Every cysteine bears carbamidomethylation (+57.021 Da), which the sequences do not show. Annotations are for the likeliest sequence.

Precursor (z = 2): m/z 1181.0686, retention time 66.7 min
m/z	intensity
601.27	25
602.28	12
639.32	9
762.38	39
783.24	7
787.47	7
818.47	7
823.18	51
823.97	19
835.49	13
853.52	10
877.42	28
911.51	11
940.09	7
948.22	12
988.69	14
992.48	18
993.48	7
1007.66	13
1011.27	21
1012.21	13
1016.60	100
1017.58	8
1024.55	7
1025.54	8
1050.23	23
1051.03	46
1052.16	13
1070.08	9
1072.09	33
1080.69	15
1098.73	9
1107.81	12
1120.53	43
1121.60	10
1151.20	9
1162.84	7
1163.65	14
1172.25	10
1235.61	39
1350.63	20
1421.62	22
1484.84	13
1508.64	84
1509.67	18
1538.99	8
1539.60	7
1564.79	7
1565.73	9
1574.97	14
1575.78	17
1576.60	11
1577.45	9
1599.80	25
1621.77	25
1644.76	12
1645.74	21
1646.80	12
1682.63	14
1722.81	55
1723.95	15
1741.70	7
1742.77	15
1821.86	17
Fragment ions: 762.38 -> y7, 877.42 -> y8 +D, 992.48 -> y9 +D, 1120.53 -> y10 +K, 1235.61 -> y11 +D, 1350.63 -> y12 +D, 1421.62 -> y13 +A, 1508.64 -> y14 +S, 1621.77 -> y15 +I, 1722.81 -> y16 +T, 1821.86 -> y17 +V, 911.51 -> y17 2+, 1016.60 -> y19 2+ +PI, 1080.69 -> y20 2+ +Q, 639.32 -> b6, 853.52 -> b8 +TI, 1484.84 -> b14, 1599.80 -> b15 +D, 1007.66 -> y19-H2O 2+, 835.49 -> b8-H2O, 1172.25 -> precursor-H2O 2+, 1121.60 -> y10 iso1, 1509.67 -> y14 iso1, 1723.95 -> y16 iso1
Assignment: SNQPIVTISADDKDDTANGPRF (confidence 0.99)
Formula: C99H157N29O38 | Precursor error: -0.8 ppm | Intensity explained: 54% | Backbone bonds with an ion: 13 of 21 | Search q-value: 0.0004 | From protein: Cadherin-11 (CDH11, P55287) | Protein positions: 506-527 | Measured neutral mass: 2360.123 Da | Order not shown by the fragments: S1-N2, P4-I5, T16-F22

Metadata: Derived from Homo sapiens. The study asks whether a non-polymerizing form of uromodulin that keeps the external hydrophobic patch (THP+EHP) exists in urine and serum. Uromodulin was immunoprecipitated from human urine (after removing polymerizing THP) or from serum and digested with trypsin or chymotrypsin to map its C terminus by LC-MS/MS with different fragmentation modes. enzyme=chymotrypsin. Fragmentation was done with CID. Fragment tolerance: 0.5 m/z.